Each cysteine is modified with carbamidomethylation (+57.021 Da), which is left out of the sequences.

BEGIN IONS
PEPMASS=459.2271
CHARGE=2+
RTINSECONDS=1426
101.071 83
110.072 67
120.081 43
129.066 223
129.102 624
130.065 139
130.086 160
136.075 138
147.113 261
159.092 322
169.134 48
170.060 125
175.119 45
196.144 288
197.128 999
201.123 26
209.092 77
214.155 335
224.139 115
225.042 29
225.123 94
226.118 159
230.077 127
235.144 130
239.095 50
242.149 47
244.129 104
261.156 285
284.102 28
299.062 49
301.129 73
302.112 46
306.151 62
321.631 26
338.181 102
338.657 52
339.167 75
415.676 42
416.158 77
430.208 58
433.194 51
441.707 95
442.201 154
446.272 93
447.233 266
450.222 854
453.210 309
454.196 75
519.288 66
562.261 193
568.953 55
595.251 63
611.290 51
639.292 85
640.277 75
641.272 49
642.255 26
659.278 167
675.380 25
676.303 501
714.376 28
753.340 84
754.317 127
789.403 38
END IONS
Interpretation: QINDWNK
Est. probability: 99%
Mods: none; Formula: C40H60N12O13; Mass error: -0.7 ppm; Matched intensity: 62%; Backbone bonds with an ion: 5 of 6; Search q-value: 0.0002; Source protein: Uncharacterized protein (BN1205_097440, B9PIK4); Location: 170-176; Residues the ladder does not order: Q1-I2
Fragment assignments: 101.071 = a1+, 129.102 = y1-H2O+, 130.086 = y1-NH3+, 147.113 = y1+, 159.092 = immonium W, 214.155 = a2+, 224.139 = b2-H2O+, 225.123 = b2-NH3+, 230.077 = ND internal, 242.149 = b2+, 244.129 = y2-NH3+, 261.156 = y2+, 301.129 = WN internal, 302.112 = DW internal, 338.181 = b3-H2O+, 338.657 = y5++, 339.167 = b3-NH3+, 416.158 = NDW internal, 430.208 = y3-NH3+, 447.233 = y3+, 450.222 = p-H2O++, 453.210 = b4-H2O+, 454.196 = b4-NH3+, 562.261 = y4+, 639.292 = b5-H2O+, 640.277 = b5-NH3+, 659.278 = y5-NH3+, 676.303 = y5+, 753.340 = b6-H2O+, 754.317 = b6-NH3+

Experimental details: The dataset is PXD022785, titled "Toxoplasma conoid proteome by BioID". The sample was prepared from Toxoplasma gondii RH. Proteins were cut into peptides with trypsin. Instrument of acquisition: Q Exactive.